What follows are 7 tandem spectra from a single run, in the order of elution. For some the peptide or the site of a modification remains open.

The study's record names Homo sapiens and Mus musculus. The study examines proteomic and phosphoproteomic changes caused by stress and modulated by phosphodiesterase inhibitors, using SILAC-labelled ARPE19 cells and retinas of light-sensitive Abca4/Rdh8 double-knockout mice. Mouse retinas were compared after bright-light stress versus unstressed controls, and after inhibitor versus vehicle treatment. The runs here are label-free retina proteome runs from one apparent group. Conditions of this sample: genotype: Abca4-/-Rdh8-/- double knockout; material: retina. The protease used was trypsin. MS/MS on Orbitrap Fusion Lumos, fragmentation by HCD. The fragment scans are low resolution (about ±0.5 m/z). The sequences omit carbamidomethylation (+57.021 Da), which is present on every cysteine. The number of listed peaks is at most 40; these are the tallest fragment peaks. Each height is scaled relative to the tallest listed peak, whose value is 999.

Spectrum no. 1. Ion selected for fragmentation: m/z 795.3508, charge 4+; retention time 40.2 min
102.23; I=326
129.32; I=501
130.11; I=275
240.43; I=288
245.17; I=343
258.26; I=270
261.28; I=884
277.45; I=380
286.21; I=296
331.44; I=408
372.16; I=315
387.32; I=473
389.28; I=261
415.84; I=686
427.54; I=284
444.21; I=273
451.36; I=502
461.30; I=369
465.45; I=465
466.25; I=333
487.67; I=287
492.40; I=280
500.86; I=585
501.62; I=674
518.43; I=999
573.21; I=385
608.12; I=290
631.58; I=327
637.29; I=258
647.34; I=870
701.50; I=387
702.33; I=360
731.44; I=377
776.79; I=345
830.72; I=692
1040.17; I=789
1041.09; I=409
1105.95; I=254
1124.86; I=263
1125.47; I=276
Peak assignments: y(2) +NK at 261.28, y(4) +AE at 461.30, y(5) +G at 518.43, y(6) +E at 647.34, y(19)++ at 1040.17, y(21)++ +AV at 1125.47, b(2) +KE at 258.26, b(3) +E at 387.32, b(4) +G at 444.21, b(5) +E at 573.21, b(6) +Q at 701.50, b(7)++ +E at 415.84, b(8)++ +V at 465.45, b(9)++ +A at 500.86, b(11)++ +VD at 608.12, b(2)-H2O at 240.43
Ranking:
1. KEEGEQEVAVDEGSDENKVEAEEEGAENK via the M+1 peak [75%]
2. KEEGEQEVAVDEGSDEN(+0.98)KVEAEEEGAENK [10%]
3. none of these [15%]
Organism: Mus musculus
Measured neutral mass: 3177.374 Da (M+1 peak)

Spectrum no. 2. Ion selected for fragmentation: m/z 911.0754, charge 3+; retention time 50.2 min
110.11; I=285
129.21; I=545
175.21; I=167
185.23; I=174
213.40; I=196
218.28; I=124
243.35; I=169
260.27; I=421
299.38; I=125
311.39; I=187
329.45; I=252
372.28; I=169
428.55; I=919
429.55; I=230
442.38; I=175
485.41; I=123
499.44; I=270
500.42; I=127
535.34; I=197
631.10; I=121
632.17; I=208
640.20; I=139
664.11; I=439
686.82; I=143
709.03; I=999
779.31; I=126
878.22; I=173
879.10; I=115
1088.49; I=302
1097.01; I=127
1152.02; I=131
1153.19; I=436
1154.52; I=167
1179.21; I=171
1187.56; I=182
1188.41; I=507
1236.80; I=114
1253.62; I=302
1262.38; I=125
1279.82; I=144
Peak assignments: y(1) +R at 175.21, y(4) +SCL at 535.34, y(5) +E at 664.11, y(6) +D at 779.31, y(11)++ at 709.03, y(18)++ at 1153.19, y(19)++ +S(+79.97) at 1236.80, b(2) +KM at 260.27, y(19)-H3PO4++ at 1187.56, b(4)-H3PO4 at 442.38, immonium H at 110.11
Ranking:
1. KMS(+79.97)IQEYELIHQDKEDESCLR [70%]
2. KMSIQEY(+79.97)ELIHQDKEDESCLR [10%]
3. none of these [20%]
Measured neutral mass: 2730.204 Da

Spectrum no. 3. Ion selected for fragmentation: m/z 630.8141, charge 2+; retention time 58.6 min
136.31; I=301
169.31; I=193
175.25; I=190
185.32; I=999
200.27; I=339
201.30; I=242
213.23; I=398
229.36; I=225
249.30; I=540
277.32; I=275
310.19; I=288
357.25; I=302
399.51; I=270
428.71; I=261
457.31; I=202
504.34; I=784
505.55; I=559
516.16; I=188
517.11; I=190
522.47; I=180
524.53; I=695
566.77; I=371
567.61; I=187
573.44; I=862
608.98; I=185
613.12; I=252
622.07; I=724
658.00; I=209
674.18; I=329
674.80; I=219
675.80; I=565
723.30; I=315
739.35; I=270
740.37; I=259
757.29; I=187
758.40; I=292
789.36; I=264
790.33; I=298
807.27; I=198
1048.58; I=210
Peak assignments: y(1) +R at 175.25, y(5) at 723.30, y(8)++ +PVQ at 524.53, b(2) +DP at 213.23, b(3) +P at 310.19, a(2) at 185.32
Ranking:
1. DPPVQTNFWR via the M+1 peak [90%]
2. DPPVQ(+0.98)TNFWR [5%]
Calculated monoisotopic mass: 1258.6095 Da
Matched intensity: 21%
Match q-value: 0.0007
Organism: Mus musculus
Measured neutral mass: 1259.614 Da (M+1 peak)

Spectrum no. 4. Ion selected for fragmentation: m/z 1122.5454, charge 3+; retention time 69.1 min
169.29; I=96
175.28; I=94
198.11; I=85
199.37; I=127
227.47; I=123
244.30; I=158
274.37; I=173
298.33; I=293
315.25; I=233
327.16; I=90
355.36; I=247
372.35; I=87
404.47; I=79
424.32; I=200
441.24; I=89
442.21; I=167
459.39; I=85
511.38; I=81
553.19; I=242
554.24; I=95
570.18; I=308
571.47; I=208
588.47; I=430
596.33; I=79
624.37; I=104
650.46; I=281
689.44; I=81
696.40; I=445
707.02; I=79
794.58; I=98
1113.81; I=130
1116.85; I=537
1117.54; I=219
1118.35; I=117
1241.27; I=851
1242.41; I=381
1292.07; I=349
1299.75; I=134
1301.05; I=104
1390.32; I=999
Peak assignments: y(1) +R at 175.28, y(2) +V at 274.37, y(6) at 794.58, y(11) at 1299.75, y(11)++ at 650.46, y(20)++ at 1113.81, y(23)++ +PAS at 1241.27, y(24)++ +T at 1292.07, b(2) +QD at 244.30, b(3) +A at 315.25, b(4) +G at 372.35, b(5) +S at 459.39, b(6) +E at 588.47, b(3)-NH3 at 298.33, b(4)-NH3 at 355.36, b(5)-H2O at 441.24, precursor-H2O+++ at 1116.85
Ranking:
1. QDAGSEPVTPASLAALQSDVQ(+0.98)PVGHDYVEEVR [45%]
2. QDAGSEPVTPASLAALQ(+0.98)SDVQPVGHDYVEEVR [35%]
3. none of these [20%]
Measured neutral mass: 3364.614 Da

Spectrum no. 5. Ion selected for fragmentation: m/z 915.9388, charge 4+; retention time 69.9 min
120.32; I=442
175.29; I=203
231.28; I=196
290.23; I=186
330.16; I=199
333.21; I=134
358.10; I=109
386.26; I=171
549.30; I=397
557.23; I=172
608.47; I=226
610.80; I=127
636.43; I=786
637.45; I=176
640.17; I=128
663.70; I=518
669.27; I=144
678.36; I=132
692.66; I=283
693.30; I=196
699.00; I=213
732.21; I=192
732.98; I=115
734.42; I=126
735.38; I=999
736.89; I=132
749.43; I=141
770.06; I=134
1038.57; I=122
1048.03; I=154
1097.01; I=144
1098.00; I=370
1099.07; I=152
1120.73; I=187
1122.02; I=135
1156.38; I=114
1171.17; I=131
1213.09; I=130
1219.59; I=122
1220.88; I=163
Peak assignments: y(1) +R at 175.29, y(2) +D at 290.23, y(5) +GSD at 549.30, y(6) +S at 636.43, y(7) +V at 735.38, y(11) at 1120.73, y(12) +V at 1219.59, y(14)++ +FT at 734.42, y(22)++ at 1122.02, b(20)+++ at 699.00, immonium F at 120.32
Ranking:
1. DPSIHSVNVFQGHTDTVTSAVFTVGDNVVSGSDDR via the M+1 peak [55%]
2. DPSIHSVNVFQ(+0.98)GHTDTVTSAVFTVGDNVVSGSDDR [15%]
3. DPSIHSVN(+0.98)VFQGHTDTVTSAVFTVGDNVVSGSDDR [10%]
4. none of these [20%]
Measured neutral mass: 3659.726 Da (M+1 peak)

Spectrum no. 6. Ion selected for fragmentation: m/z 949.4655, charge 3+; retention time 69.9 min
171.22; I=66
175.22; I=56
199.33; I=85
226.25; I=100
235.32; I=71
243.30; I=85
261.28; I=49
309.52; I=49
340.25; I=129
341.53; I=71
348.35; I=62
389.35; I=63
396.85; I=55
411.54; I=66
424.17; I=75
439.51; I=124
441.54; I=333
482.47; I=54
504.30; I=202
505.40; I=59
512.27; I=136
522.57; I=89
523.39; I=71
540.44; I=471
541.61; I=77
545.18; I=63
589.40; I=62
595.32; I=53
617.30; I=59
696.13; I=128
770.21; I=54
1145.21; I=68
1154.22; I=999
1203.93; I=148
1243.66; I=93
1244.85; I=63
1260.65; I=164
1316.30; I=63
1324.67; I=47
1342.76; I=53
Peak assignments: y(1) +R at 175.22, y(3) +FC at 482.47, y(4) +L at 595.32, y(10) at 1243.66, y(11) +V at 1342.76, y(19)++ at 1154.22, y(20)++ +V at 1203.93, y(21)++ +N at 1260.65, b(2) +TP at 199.33, b(4) +QN at 441.54, b(5) +V at 540.44, y(19)-H2O++ at 1145.21, b(5)-H2O at 522.57, a(2) at 171.22, b(5) M+1 at 541.61, y(10) M+1 at 1244.85
Ranking:
1. TPQNVPYQ(+0.98)DLPHLVNADGQYLFCR [55%]
2. TPQNVPYQDLPHLVNADGQYLFCR via the M+1 peak [10%]
3. TPQNVPYQDLPHLVN(+0.98)ADGQYLFCR [5%]
4. none of these [30%]
Measured neutral mass: 2845.375 Da

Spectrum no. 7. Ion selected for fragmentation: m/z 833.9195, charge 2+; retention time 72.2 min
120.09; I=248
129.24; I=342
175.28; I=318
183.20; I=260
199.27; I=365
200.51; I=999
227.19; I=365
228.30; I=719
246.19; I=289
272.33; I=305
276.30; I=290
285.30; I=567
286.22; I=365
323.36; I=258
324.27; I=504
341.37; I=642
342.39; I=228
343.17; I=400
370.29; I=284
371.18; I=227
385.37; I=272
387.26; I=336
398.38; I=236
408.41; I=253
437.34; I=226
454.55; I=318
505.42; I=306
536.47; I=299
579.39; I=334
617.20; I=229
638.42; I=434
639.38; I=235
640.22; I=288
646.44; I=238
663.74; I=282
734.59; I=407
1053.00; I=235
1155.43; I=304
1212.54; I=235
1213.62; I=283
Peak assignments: y(2) +EK at 276.30, y(4) +ME at 536.47, y(9) at 1212.54, y(10)++ +L at 663.74, b(2) +QV at 228.30, b(3) +L at 341.37, b(4) +L at 454.55, y(1)-H2O at 129.24, b(3)-H2O at 323.36, b(3)-NH3 at 324.27, b(4)-NH3 at 437.34, immonium F at 120.09
Ranking:
1. QVLLCFQQLMEEK via the M+1 peak [75%]
2. QVLLCFQ(+0.98)QLMEEK [5%]
3. QVLLCFQQ(+0.98)LMEEK [5%]
Organism: Mus musculus
Measured neutral mass: 1665.824 Da (M+1 peak)